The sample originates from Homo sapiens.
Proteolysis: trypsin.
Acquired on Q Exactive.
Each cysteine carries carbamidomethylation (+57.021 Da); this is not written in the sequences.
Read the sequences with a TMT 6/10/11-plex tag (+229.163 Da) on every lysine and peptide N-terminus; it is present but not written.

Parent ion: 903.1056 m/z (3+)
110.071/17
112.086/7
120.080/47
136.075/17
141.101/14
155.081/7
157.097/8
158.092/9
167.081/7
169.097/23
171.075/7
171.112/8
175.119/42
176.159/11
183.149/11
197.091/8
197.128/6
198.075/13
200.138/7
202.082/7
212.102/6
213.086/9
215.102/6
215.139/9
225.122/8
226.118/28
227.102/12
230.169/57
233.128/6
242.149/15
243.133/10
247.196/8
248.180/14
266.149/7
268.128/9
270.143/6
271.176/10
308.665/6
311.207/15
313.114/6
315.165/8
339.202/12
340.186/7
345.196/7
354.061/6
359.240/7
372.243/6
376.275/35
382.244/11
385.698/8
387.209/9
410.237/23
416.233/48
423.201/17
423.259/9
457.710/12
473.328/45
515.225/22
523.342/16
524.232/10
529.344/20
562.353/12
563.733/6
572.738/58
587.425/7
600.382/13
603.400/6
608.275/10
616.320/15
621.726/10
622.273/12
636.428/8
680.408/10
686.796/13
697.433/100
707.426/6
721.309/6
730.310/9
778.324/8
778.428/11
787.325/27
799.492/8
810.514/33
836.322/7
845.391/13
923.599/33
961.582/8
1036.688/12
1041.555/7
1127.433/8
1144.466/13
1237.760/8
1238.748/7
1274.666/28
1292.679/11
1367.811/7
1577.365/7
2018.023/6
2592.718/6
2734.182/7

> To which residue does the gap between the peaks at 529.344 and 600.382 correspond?
Subtraction gives 71.038, which matches the residue mass of alanine (A) (71.037).

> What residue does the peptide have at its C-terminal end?
Arginine (R)

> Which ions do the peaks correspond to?
175.119 -> y1 +R, 359.240 -> y3 +AL, 529.344 -> y5 +GI, 600.382 -> y6 +A, 697.433 -> y7 +P, 810.514 -> y8 +L, 923.599 -> y9 +L, 1036.688 -> y10 +L, 1237.760 -> y12 +SN, 345.196 -> b1 +D, 616.320 -> b3 +RD, 308.665 -> b3++, 845.391 -> b5 +ND, 423.201 -> b5++, 621.726 -> b8++ +S[+79.9663]DD, 836.322 -> b12++, 158.092 -> y1-NH3, 271.176 -> y2-NH3, 680.408 -> y7-NH3, 242.149 -> b2-H2O++, 457.710 -> b6-H3PO4++, 515.225 -> b7-H3PO4++, 1144.466 -> b8-H3PO4, 572.738 -> b8-H3PO4++, 622.273 -> b9-H3PO4++, 686.796 -> b10-H3PO4++, 730.310 -> b11-H3PO4++, 787.325 -> b12-H3PO4++, 226.118 -> internal-PAG, 315.165 -> internal-SNL, 339.202 -> internal-LPAG, 410.237 -> internal-PAGIA, 112.086 -> imm. R-NH3, 230.169 -> tag ion

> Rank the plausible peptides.
DRDNDS[+79.9663]DDVESNLLLPAGIALR
Est. probability: 99%

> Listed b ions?
b1, b3, b5, b8 and b12.